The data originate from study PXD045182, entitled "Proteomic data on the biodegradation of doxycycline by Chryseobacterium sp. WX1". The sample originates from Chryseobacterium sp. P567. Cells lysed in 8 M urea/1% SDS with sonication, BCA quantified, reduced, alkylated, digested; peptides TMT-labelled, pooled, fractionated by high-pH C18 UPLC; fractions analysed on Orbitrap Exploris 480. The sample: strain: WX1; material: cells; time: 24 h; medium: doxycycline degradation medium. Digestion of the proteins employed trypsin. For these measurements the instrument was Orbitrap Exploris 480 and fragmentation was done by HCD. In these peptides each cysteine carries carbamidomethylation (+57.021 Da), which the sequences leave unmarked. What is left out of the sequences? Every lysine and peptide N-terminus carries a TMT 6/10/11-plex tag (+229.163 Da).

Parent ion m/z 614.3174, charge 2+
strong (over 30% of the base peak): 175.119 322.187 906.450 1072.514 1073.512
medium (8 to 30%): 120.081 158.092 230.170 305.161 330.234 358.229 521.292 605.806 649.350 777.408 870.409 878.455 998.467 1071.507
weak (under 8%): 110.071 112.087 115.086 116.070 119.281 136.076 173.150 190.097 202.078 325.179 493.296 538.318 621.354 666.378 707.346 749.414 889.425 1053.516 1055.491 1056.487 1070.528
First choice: QYQQEFR
Est. probability: 99%
Modifications: only the fixed ones
Chemical formula: C52[13C]4H83N14[15N]O16
Monoisotopic mass: 1226.6247 Da
Precursor mass error: -3.6 ppm
Intensity explained: 61%
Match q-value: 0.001
Measured neutral mass: 1226.620 Da
Order taken from the database: none
Assigned peaks:
175.119	y1
322.187	y2
707.346	y5
870.409	y6
358.229	b1
521.292	b2
649.350	b3
777.408	b4
906.450	b5
1053.516	b6
158.092	y1-NH3
305.161	y2-NH3
889.425	b5-NH3
330.234	a1
493.296	a2
621.354	a3
749.414	a4
878.455	a5
605.806	prec-NH3 2+
112.087	imm. R-NH3
120.081	imm. F
136.076	imm. Y
230.170	cleaved tag